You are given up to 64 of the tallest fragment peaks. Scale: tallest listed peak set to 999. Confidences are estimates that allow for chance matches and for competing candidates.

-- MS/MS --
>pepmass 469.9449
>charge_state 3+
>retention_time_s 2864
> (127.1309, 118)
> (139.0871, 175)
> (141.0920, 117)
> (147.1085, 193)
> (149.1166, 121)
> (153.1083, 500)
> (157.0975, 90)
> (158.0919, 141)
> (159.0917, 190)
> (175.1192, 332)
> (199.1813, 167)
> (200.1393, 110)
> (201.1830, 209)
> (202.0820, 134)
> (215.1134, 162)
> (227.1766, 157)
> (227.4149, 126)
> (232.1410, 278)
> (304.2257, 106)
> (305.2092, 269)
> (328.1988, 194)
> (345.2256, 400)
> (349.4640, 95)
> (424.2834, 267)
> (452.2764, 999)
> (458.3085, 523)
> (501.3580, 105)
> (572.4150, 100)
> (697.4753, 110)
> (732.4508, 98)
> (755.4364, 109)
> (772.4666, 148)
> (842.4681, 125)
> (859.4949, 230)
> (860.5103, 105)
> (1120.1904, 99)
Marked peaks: 175.1192 = y1; 232.1410 = y2; 345.2256 = y3; 458.3085 = y4; 772.4666 = y7; 859.4949 = y8; 452.2764 = b1; 158.0919 = y1-NH3; 215.1134 = y2-NH3; 328.1988 = y3-NH3; 755.4364 = y7-NH3; 842.4681 = y8-NH3; 424.2834 = a1; 199.1813 = internal-LL-CO; 202.0820 = internal-SN; 227.1766 = internal-LL
Top hit: (+304.21)-FPSSNLLLGR, almost certain, 99%
Molecular formula: C57[13C]7H106N17[15N]O17 | Calculated mass: 1406.8189 Da | Error: -4.2 ppm | Matched intensity: 59% | Backbone bonds with an ion: 7 of 9 | Observed mass: 1406.813 Da | Residues whose order the peaks leave open: S4-L6

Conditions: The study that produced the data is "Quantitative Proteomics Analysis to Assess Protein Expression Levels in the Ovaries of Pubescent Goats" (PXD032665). Organism of origin: Capra hircus. Sample conditions: strain: Anhui white goat; material: ovary; itraq mix: prepubertal and pubertal ovaries. Enzyme: trypsin. MS instrument: Q Exactive HF.